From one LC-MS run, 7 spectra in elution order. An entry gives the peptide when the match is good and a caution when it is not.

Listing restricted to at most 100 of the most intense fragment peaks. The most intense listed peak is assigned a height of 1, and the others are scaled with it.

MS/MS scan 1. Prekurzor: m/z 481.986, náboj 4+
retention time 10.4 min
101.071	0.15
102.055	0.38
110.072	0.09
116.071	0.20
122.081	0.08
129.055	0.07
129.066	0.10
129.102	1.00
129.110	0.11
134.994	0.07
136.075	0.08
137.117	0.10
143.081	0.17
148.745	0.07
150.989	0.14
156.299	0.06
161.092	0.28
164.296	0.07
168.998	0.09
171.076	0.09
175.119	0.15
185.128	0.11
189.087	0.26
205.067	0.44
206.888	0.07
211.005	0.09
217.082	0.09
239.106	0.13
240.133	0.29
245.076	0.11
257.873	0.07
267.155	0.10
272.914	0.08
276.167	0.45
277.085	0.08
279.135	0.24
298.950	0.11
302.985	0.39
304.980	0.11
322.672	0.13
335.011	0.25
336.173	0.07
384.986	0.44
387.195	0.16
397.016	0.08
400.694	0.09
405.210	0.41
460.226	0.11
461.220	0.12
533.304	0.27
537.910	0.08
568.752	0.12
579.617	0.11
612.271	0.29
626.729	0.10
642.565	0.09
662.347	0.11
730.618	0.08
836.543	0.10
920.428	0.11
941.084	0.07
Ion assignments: 101.071 [immonium Q], 102.055 [immonium E], 161.092 [a_2], 171.076 [b_2-H2O], 175.119 [y_1], 189.087 [b_2], 267.155 [y_4 2+], 276.167 [y_2], 322.672 [y_5-H2O 2+], 387.195 [y_3-H2O], 405.210 [y_3], 460.226 [y_15 4+], 533.304 [y_4], 568.752 [y_9 2+], 579.617 [y_14 3+], 612.271 [y_10 2+], 662.347 [y_5], 920.428 [y_7]
Putative peptide: STKEKQSSEEEEKETR 0.99
Protein's organism: Homo sapiens
Residues whose order the peaks leave open: K3-Q6, S8-E9

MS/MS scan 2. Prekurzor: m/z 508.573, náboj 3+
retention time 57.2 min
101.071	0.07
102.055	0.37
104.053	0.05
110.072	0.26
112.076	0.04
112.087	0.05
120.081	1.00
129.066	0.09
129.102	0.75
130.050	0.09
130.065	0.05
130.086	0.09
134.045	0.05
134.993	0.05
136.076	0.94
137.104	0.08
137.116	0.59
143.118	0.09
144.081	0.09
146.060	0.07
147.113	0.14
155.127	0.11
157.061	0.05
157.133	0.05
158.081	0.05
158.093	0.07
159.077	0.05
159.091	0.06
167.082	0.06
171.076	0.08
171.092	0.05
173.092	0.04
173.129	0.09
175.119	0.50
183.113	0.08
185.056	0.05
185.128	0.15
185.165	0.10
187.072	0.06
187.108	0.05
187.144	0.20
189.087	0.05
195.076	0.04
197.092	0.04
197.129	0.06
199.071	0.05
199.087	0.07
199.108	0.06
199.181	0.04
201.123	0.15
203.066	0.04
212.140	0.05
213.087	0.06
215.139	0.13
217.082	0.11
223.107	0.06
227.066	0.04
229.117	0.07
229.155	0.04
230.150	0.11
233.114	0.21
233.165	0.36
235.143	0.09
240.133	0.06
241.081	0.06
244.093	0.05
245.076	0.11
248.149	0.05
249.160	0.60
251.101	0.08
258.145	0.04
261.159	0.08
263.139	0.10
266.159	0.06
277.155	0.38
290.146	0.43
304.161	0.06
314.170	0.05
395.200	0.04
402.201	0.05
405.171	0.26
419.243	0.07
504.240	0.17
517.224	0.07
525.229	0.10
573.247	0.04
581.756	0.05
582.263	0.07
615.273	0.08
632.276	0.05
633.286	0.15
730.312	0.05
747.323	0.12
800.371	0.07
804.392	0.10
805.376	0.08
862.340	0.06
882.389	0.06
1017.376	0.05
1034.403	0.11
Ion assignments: 102.055 [immonium E], 112.087 [immonium R-NH3], 120.081 [immonium F], 158.093 [y_1-NH3], 175.119 [y_1], 233.165 [a_2], 261.159 [b_2], 290.146 [y_2], 402.201 [int. TKGD], 405.171 [y_3], 504.240 [y_4], 573.247 [y_10-NH3 2+], 581.756 [y_10 2+], 615.273 [y_5-H2O], 632.276 [y_11 2+], 633.286 [y_5], 747.323 [y_6], 1017.376 [y_9-NH3], 1034.403 [y_9]
Putative peptide: FLTKGDN(+0.98)NEVDDR 0.90; FLTKGDNN(+0.98)EVDDR 0.10
Protein's organism: Homo sapiens
Residues whose order the peaks leave open: F1-L2, G5-N7

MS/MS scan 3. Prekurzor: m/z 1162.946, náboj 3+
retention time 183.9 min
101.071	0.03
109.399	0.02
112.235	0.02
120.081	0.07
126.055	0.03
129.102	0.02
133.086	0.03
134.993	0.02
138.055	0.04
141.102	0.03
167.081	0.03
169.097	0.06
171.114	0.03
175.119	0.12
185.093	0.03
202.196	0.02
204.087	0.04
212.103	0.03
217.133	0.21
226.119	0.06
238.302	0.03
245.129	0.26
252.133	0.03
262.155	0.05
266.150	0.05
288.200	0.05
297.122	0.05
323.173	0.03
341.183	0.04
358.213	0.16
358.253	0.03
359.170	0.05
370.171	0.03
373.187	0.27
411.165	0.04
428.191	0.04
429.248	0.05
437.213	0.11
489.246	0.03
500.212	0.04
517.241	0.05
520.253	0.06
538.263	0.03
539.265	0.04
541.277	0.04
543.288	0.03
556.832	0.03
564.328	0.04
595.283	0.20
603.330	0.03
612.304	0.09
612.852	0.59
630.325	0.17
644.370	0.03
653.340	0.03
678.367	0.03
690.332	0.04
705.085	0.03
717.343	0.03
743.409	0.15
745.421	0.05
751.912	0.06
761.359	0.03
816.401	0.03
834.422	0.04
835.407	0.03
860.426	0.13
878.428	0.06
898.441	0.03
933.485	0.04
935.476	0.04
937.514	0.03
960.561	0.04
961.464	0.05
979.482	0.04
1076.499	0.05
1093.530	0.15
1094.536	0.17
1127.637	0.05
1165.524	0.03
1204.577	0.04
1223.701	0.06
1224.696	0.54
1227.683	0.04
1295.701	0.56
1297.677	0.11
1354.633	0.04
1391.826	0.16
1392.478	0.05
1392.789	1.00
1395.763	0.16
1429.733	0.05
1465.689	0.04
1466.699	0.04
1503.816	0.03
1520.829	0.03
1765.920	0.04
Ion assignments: 101.071 [immonium Q], 120.081 [immonium F], 141.102 [int. PA-CO], 167.081 [int. PS-H2O], 169.097 [int. PA], 175.119 [y_1], 185.093 [int. PS], 212.103 [int. NP], 226.119 [int. QP], 245.129 [a_3], 266.150 [y_4 2+], 288.200 [y_2], 341.183 [int. GPSV], 358.213 [int. PFL], 359.170 [int. NPF], 370.171 [b_4], 373.187 [int. PFQ], 437.213 [int. PGGGPA], 489.246 [a_5], 500.212 [b_5-NH3], 517.241 [b_5], 541.277 [int. PFQPA], 564.328 [y_10 2+], 612.304 [b_6-H2O], 612.852 [y_11 2+], 630.325 [b_6], 644.370 [y_5], 745.421 [y_6], 751.912 [y_14-H2O 2+], 898.441 [b_10], 1127.637 [y_10], 1224.696 [y_11], 1392.789 [y_13], 1503.816 [y_14-NH3], 1520.829 [y_14]
Putative peptide: ASNPFLPGGGPATGPSVTNPFQPAPPATLTLNQ(+0.98)LR 0.45; ASNPFLPGGGPATGPSVTNPFQPAPPATLTLN(+0.98)QLR 0.40
Protein's organism: Homo sapiens

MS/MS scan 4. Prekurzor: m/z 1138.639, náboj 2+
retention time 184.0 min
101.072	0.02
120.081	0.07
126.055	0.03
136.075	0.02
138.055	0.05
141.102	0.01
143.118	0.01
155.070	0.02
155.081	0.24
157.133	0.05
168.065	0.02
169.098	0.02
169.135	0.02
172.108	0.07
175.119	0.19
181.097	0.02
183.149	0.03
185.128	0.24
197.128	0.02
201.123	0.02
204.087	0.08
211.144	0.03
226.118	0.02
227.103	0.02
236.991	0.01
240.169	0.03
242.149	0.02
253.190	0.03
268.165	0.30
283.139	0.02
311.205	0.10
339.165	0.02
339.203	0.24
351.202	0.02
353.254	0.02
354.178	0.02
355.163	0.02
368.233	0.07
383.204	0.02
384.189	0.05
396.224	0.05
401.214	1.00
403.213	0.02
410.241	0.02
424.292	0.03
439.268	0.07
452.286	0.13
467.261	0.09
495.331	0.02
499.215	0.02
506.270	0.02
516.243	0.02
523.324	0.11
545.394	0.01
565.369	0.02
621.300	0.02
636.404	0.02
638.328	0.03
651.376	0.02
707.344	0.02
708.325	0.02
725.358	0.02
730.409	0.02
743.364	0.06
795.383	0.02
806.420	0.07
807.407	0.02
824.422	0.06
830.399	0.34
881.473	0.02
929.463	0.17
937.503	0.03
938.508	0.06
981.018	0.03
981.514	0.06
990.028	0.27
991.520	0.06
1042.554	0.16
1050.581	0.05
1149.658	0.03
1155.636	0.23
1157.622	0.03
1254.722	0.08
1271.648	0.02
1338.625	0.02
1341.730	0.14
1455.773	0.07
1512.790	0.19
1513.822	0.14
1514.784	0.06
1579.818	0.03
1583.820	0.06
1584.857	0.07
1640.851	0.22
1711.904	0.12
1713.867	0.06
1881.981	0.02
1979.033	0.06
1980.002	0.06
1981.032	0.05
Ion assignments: 155.081 [int. PG], 157.133 [a_2], 175.119 [y_1], 183.149 [int. IP-CO], 185.128 [b_2], 211.144 [int. IP], 227.103 [int. PE], 242.149 [int. GLA], 268.165 [int. IPG], 339.203 [int. AIPG], 383.204 [y_3-H2O], 384.189 [y_3-NH3], 396.224 [int. PGLAG], 401.214 [y_3], 424.292 [a_5], 452.286 [b_5], 467.261 [int. PGLAGA], 499.215 [y_4-NH3], 516.243 [y_4], 565.369 [b_6], 636.404 [b_7], 725.358 [y_6-H2O], 743.364 [y_6], 830.399 [y_7], 929.463 [y_8], 981.018 [y_20-H2O 2+], 981.514 [y_20-NH3 2+], 990.028 [y_20 2+], 1042.554 [y_9], 1155.636 [y_10], 1254.722 [y_11], 1341.730 [y_12], 1455.773 [y_13], 1512.790 [y_14], 1583.820 [y_15], 1640.851 [y_16], 1711.904 [y_17], 1881.981 [y_19], 1979.033 [y_20]
Putative peptide: IAIPGLAGAGNSVLLVSNLN(+0.98)PER 0.99
Protein's organism: Homo sapiens
Residues whose order the peaks leave open: I1-A2, N18-L19, P21-E22

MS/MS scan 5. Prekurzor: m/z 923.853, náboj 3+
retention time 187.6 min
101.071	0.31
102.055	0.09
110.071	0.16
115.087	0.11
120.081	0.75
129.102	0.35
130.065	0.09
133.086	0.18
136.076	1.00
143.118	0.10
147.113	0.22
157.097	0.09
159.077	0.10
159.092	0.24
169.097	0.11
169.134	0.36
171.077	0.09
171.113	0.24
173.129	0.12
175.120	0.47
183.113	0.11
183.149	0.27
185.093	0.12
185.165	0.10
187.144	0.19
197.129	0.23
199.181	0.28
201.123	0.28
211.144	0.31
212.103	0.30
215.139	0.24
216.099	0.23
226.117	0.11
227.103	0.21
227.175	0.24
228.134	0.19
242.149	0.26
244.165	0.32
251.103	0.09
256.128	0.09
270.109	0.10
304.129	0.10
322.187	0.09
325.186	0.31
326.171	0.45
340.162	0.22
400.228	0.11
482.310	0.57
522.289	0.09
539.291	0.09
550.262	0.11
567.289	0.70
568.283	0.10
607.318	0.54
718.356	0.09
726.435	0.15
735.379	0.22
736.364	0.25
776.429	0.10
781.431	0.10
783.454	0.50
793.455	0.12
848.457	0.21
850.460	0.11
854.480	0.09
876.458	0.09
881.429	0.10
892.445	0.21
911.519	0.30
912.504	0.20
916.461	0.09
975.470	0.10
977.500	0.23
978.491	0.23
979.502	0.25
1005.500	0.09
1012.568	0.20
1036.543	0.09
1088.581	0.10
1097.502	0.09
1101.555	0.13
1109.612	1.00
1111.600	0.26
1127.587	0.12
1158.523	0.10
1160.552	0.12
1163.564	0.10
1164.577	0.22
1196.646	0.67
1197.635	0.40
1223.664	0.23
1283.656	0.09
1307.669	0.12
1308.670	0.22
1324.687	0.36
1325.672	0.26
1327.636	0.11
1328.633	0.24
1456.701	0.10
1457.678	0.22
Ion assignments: 101.071 [immonium Q], 120.081 [immonium F], 175.120 [y_1], 199.181 [a_2], 226.117 [int. AGP], 227.175 [b_2], 256.128 [int. PTG], 325.186 [int. LPN], 326.171 [int. PLD], 340.162 [int. PNQ], 482.310 [y_4], 567.289 [int. PNQNL], 726.435 [y_6], 776.429 [b_7-NH3], 783.454 [y_7], 793.455 [b_7], 848.457 [y_24 3+], 854.480 [y_8], 911.519 [y_9], 1012.568 [y_10], 1109.612 [y_11], 1196.646 [y_12], 1223.664 [y_23 2+], 1307.669 [y_13-NH3], 1324.687 [y_13]
Putative peptide: LLPNQNLPLDITLQSPTGAGPFPPIR 0.99
Protein's organism: Homo sapiens
Residues whose order the peaks leave open: N4-L7, P8-L13, P21-F22, P23-I25

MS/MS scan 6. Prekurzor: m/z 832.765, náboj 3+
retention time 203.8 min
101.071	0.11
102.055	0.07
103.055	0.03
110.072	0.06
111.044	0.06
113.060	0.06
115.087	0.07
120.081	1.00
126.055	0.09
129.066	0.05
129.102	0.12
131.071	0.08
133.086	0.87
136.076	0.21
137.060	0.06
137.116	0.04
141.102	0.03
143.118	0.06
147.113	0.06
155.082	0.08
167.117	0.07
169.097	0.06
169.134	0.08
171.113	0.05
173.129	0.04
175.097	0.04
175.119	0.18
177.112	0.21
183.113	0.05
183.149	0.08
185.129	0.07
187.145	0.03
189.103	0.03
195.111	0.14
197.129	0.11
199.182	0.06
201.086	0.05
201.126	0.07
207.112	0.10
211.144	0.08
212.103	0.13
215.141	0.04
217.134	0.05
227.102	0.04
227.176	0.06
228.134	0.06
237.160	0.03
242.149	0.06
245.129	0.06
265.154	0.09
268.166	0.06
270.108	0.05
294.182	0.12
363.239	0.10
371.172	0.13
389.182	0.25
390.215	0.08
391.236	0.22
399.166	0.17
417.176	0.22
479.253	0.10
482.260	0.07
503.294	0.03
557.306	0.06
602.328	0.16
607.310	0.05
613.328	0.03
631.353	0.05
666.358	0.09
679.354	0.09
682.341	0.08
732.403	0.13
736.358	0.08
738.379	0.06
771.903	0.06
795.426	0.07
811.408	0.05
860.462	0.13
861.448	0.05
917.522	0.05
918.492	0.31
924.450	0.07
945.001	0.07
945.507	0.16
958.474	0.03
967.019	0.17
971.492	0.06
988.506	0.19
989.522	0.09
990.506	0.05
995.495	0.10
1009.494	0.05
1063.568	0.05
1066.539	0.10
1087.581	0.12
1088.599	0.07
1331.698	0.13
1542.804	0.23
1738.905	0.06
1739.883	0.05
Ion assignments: 101.071 [immonium Q], 120.081 [immonium F], 155.082 [a_2], 175.119 [y_1], 270.108 [b_3], 294.182 [int. PPV], 389.182 [a_4], 390.215 [y_4], 391.236 [int. PPPV], 399.166 [b_4-H2O], 417.176 [b_4], 503.294 [y_5], 602.328 [int. PPPVPN], 631.353 [y_6], 666.358 [y_12 2+], 732.403 [y_7], 771.903 [y_14 2+], 860.462 [y_8], 861.448 [y_16-NH3 2+], 918.492 [y_17 2+], 967.019 [y_18 2+], 971.492 [y_9-NH3], 988.506 [y_9], 1087.581 [y_10], 1331.698 [y_12], 1542.804 [y_14], 1738.905 [y_16]
Putative peptide: (-17.03)-QASFFPPPVPNPFVQQTQIGSAR 0.99
Protein's organism: Homo sapiens
Residues whose order the peaks leave open: Q1-S3, P8-V9, P10-N11, P12-F13, G20-A22

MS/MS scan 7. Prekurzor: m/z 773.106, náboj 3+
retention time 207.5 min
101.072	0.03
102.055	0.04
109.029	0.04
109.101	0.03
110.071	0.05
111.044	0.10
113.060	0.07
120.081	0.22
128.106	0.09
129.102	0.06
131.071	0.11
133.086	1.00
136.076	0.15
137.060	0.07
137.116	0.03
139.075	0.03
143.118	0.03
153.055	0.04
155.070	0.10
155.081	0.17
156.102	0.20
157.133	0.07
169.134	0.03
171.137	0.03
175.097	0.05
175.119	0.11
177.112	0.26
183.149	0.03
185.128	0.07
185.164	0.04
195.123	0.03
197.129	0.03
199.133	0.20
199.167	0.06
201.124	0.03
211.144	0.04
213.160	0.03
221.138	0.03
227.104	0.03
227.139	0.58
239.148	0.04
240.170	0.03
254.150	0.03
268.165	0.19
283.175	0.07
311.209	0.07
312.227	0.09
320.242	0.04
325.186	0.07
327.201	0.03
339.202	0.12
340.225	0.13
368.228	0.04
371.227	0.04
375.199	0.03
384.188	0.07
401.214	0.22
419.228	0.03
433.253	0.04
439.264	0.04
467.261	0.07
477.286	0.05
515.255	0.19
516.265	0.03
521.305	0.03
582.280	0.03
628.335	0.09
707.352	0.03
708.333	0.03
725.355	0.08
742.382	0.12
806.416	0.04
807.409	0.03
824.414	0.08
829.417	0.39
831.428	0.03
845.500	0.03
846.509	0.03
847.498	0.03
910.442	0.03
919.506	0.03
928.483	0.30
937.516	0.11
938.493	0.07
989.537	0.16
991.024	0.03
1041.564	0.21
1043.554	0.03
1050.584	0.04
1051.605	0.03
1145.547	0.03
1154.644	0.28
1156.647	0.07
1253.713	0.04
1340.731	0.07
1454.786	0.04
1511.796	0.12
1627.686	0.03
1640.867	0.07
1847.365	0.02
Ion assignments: 102.055 [immonium E], 128.106 [a_1], 156.102 [b_1], 175.119 [y_1], 227.139 [b_2], 268.165 [int. IPG], 312.227 [a_3], 325.186 [int. LNP], 339.202 [int. AIPG], 340.225 [b_3], 384.188 [y_3-NH3], 401.214 [y_3], 467.261 [int. PGLAGA], 515.255 [y_4], 628.335 [y_5], 725.355 [y_6-NH3], 742.382 [y_6], 829.417 [y_7], 845.500 [b_10-H2O], 928.483 [y_8], 989.537 [y_20 2+], 1041.564 [y_9], 1154.644 [y_10], 1253.713 [y_11], 1340.731 [y_12], 1454.786 [y_13], 1511.796 [y_14]
Putative peptide: (+42.01)-IAIPGLAGAGNSVLLVSNLNPER 0.99
Protein's organism: Homo sapiens
Residues whose order the peaks leave open: P4-A9, P21-E22

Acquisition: The biological source of the sample is Homo sapiens. Sample details: material: breast tumour tissue (FFPE) spiked with super-SILAC mix. Protein digestion was performed with trypsin. Fragmentation | HCD.